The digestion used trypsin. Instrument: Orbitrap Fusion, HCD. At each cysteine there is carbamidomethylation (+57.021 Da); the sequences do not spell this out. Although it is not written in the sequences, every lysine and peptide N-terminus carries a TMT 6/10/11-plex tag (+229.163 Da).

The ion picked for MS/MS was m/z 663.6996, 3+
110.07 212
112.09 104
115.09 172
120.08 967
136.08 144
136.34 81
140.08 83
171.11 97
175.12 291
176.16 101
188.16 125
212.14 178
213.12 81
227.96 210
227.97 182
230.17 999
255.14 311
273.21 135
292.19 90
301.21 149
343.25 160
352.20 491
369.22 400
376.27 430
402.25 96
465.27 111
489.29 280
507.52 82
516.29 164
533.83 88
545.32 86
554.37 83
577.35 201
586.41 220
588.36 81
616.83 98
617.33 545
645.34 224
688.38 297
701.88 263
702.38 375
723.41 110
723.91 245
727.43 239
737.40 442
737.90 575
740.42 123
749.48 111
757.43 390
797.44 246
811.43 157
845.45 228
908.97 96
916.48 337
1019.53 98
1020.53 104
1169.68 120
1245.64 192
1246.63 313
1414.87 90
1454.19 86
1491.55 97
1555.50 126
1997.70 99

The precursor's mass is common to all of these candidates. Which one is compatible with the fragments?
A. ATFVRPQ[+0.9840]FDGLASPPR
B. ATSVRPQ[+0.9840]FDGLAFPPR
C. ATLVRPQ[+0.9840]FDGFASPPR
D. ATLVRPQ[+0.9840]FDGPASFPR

It's B: ATSVRPQ[+0.9840]FDGLAFPPR. Ion matches (b and y): 4 for A, 14 for B, 4 for C and 3 for D.

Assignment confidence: strong
Peak labels:
112.09 → immonium R-NH3
120.08 → immonium F
175.12 → y1
230.17 → cleaved tag
255.14 → y2-NH3
273.21 → a1
301.21 → b1
352.20 → y3-NH3
369.22 → y3
402.25 → b2
489.29 → b3
516.29 → y4
588.36 → b4
616.83 → b9(2+)
645.34 → b10(2+)
701.88 → b11(2+)
702.38 → b11(2+)+i
727.43 → b5-NH3
737.40 → b12(2+)
737.90 → b12(2+)+i
740.42 → y7-NH3
757.43 → y7
1019.53 → y9
1020.53 → y9+i
1245.64 → y11